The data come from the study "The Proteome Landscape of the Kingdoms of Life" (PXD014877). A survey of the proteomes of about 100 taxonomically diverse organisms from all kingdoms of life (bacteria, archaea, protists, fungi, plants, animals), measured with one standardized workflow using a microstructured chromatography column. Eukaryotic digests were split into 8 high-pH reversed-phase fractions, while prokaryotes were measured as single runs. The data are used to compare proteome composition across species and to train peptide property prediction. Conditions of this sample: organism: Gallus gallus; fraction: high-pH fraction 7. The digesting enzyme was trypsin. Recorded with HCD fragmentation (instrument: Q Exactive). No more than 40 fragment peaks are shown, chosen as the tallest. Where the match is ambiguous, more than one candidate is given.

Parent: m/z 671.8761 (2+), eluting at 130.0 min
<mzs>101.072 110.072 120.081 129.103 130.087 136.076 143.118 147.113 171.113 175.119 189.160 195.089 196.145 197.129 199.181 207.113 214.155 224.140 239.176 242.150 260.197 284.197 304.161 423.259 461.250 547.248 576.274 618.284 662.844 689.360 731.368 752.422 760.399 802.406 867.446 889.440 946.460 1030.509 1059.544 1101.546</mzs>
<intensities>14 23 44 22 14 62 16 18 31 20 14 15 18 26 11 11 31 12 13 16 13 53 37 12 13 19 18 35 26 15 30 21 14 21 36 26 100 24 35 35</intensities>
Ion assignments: a2 at 143.118, b2 at 171.113, y1 at 175.119, b3 at 284.197, y2 at 304.161, y5 at 547.248, y6 at 618.284, y7 at 731.368, y8 at 802.406, y9 at 889.440, y10 at 946.460, y11 at 1059.544
Candidates, best first:
1) GLLLGSALAAGDER, highly likely, 90%
Mods: none | Precursor error: +9.2 ppm | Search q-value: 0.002 | Protein: Dihydroorotate dehydrogenase (quinone), mitochondrial (DHODH, A0A8V0XXT5) | Organism: Gallus gallus | Observed mass: 1341.738 Da | Order not shown by the fragments: G1-L2, A10-D12